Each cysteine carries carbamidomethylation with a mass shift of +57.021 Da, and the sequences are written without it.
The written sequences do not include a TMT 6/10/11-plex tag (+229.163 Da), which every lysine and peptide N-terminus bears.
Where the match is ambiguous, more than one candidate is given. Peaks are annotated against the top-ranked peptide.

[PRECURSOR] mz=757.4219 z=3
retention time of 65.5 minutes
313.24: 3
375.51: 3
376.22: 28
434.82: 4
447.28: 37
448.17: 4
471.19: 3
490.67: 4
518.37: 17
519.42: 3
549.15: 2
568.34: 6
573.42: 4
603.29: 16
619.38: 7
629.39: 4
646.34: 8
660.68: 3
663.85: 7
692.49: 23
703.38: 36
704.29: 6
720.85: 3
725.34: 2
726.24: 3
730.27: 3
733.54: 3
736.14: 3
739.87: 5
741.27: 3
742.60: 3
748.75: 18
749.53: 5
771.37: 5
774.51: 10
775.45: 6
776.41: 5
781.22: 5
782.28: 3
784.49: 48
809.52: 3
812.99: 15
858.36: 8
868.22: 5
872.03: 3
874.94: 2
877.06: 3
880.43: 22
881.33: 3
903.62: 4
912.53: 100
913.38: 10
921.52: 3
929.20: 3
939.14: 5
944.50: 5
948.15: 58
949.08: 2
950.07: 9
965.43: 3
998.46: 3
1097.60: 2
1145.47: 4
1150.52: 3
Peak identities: 376.22: y1; 447.28: y2; 448.17: y2 isotope; 518.37: y3; 519.42: y3 isotope; 603.29: b4; 646.34: y4; 663.85: b13 2+; 692.49: b14 2+; 703.38: y5; 704.29: y5 isotope; 748.75: b15 2+; 771.37: b6; 774.51: y6; 784.49: b16 2+; 812.99: b17 2+; 858.36: b7; 877.06: b18 2+; 912.53: b19 2+; 944.50: y8; 948.15: b20 2+; 1097.60: b10
Leading candidate: QSSAPASPAASAAGLAGQAAK
Probability: 99%
Modified residues: only the fixed ones; Formula: C91[13C]8H166N26[15N]2O32; Bond coverage: 12 of 20; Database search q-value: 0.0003; Measured neutral mass: 2269.244 Da; Order not shown by the fragments: Q1-A4, P5-A6, P8-A10, S11-A13

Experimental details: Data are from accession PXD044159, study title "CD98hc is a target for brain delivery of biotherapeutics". In terms of species, the sample is from Homo sapiens. Proteins were subjected to digestion with trypsin. Fragmentation by CID; spectra measured on Orbitrap Fusion. Low-resolution MS/MS; allow 0.5 m/z on fragment masses.